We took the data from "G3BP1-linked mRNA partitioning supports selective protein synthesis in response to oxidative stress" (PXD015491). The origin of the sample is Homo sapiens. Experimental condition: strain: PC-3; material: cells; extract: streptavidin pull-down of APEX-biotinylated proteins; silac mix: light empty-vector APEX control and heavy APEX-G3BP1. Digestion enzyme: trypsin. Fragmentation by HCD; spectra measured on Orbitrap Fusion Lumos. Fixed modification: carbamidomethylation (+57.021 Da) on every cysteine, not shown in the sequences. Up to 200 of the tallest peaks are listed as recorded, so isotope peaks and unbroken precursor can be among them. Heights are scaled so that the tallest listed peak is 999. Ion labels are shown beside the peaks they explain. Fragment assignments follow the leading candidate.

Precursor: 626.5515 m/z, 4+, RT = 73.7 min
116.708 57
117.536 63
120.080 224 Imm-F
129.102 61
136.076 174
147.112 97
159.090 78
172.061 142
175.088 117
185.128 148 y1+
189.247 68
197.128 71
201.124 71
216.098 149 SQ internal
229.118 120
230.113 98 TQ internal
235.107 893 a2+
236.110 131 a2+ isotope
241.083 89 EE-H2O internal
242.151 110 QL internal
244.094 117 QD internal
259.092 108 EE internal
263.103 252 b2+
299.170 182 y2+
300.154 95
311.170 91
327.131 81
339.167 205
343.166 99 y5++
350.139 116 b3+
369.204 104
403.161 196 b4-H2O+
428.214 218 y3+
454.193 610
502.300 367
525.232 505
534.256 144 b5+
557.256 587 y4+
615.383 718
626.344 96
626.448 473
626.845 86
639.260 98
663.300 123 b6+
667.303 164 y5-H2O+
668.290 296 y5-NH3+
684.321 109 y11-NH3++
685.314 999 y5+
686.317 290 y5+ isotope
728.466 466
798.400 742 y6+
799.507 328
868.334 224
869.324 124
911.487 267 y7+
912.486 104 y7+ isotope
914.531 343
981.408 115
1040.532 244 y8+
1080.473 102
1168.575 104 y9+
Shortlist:
1) DFSALESQLQDTQELLQEENR(+10) (99%)
Formula: C98[13C]6H165N25[15N]4O42
Theoretical neutral mass: 2502.1750 Da
Explained intensity: 53%
Bond coverage: 13 of 20
Species: Homo sapiens
Residues the ladder does not order: D1-F2, A4-L5, S7-T12